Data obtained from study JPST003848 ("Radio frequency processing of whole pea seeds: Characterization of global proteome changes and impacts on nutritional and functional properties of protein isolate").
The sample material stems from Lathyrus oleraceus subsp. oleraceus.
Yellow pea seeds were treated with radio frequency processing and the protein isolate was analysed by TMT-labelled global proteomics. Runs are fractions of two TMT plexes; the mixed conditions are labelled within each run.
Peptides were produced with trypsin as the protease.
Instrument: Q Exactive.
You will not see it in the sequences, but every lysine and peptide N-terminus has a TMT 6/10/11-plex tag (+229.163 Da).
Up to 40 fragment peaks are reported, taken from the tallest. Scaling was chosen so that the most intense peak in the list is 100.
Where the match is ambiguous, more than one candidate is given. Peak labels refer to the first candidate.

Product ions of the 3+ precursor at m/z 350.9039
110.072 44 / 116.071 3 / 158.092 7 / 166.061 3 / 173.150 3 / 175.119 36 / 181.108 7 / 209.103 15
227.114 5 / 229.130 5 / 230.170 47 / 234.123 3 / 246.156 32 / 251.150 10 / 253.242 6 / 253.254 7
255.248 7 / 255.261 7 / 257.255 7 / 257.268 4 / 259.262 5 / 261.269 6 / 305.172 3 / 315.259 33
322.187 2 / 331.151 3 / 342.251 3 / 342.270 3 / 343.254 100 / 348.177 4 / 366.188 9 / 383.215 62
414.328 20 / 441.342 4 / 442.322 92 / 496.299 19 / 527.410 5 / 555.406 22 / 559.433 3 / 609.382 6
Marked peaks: 110.072 (Imm-H); 158.092 (y1-NH3); 175.119 (y1); 181.108 (int(HA-CO)); 209.103 (int(HA)); 229.130 (y2-NH3); 230.170 (cleaved tag); 246.156 (y2); 251.150 (int(LH)); 315.259 (a1); 322.187 (int(LHA)); 343.254 (b1); 366.188 (y3-NH3); 383.215 (y3); 414.328 (a2); 442.322 (b2); 496.299 (y4); 527.410 (a3); 555.406 (b3); 609.382 (y5)
Candidates, best first:
1. LVLLHAR	confident, 99%
Molecular formula: C46[13C]4H88N13[15N]O10 | Monoisotopic mass: 1049.6912 Da | Matched intensity: 86% | Bonds covered: 6 of 6 | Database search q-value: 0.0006 | Protein match: UspA domain-containing protein (KIW84_064518, A0A9D4WBX2) | Protein positions: 46-52